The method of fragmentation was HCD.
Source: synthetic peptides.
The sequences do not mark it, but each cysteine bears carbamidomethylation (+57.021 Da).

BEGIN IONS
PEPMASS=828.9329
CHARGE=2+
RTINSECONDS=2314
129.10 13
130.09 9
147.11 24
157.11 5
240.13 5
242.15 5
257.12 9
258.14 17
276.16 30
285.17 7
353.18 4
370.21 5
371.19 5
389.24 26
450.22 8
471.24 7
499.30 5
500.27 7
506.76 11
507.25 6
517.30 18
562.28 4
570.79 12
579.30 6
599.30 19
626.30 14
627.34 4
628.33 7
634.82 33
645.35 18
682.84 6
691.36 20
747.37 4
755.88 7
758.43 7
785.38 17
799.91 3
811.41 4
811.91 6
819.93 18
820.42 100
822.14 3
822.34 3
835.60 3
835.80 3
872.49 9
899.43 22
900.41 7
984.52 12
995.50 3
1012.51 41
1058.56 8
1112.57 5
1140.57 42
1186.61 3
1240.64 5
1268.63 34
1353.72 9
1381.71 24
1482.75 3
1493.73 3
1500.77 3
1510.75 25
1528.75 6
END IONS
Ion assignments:
y1 +K: 147.11
y2 +E: 276.16
y3 +L: 389.24
y4 +Q: 517.30
y5 +Q: 645.35
y6 +I: 758.43
y7 +N: 872.49
y8 +W: 1058.56
y9 +Q: 1186.61
y11 +QW: 1500.77
b2 +RQ: 285.17
b3 +W: 471.24
b4 +Q: 599.30
b5 +W: 785.38
b6 +N: 899.43
b6^2+: 450.22
b7 +I: 1012.51
b7^2+: 506.76
b8 +Q: 1140.57
b8^2+: 570.79
b9 +Q: 1268.63
b9^2+: 634.82
b10 +L: 1381.71
b10^2+: 691.36
b11 +E: 1510.75
b11^2+: 755.88
y1-H2O: 129.10
y1-NH3: 130.09
y2-H2O: 258.14
y4-NH3: 500.27
y5-H2O: 627.34
y5-NH3: 628.33
y11-H2O: 1482.75
b8-NH3^2+: 562.28
b9-NH3^2+: 626.30
b10-NH3^2+: 682.84
b11-NH3: 1493.73
b11-NH3^2+: 747.37
a7: 984.52
a8: 1112.57
a9: 1240.64
a10: 1353.72
precursor-H2O^2+: 819.93
precursor-NH3^2+: 820.42
int. IQ: 242.15
int. QQ: 257.12
int. QLE-H2O: 353.18
int. IQQ: 370.21
int. QLE: 371.19
Top hit: RQWQWNIQQLEK
Certainty: 99%
Other possibilities: none in contention
PTMs: none; Monoisotopic mass: 1655.8532 Da; Share of listed intensity explained: 92%